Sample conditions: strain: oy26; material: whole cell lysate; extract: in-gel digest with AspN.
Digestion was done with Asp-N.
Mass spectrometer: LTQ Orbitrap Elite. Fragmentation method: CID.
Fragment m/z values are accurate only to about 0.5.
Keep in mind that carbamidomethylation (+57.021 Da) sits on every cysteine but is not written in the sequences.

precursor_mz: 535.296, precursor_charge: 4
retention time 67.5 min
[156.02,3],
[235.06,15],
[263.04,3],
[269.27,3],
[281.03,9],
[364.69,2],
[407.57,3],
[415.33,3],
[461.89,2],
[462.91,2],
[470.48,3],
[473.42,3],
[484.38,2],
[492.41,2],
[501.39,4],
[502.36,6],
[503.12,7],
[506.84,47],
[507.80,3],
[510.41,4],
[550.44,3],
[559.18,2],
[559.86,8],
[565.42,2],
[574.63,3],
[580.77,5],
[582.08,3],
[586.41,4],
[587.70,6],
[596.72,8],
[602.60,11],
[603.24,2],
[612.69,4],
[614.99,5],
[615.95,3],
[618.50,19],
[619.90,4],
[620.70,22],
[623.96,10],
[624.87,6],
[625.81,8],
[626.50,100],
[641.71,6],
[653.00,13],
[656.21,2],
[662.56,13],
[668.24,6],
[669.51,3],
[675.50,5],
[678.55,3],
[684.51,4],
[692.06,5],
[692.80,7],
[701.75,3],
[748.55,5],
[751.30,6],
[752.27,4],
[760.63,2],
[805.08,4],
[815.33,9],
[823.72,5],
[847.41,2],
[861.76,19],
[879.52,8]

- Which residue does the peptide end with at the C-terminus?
  Histidine (H).

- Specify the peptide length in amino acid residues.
  18 residues.

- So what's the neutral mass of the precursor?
  Taking the proton mass 1.00728 off the m/z and then multiplying by 4 gives 2137.155 Da.

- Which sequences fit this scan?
  DFAERHGYIRGVVQKIIH (confidence 0.99)

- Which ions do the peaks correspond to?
  y1 156.02 | y2 269.27 | y4 510.41 | y13²⁺ 760.63 | y15³⁺ 602.60 | y16³⁺ 626.50 | b2 263.04 | b14²⁺ 815.33 | a2 235.06

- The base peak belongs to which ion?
  m/z 626.50 = y16³⁺; the last 16 residues (AERHGYIRGVVQKIIH), charge 3+.

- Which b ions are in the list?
  b2 and b14.

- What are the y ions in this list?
  y1, y2, y4, y13, y15 and y16.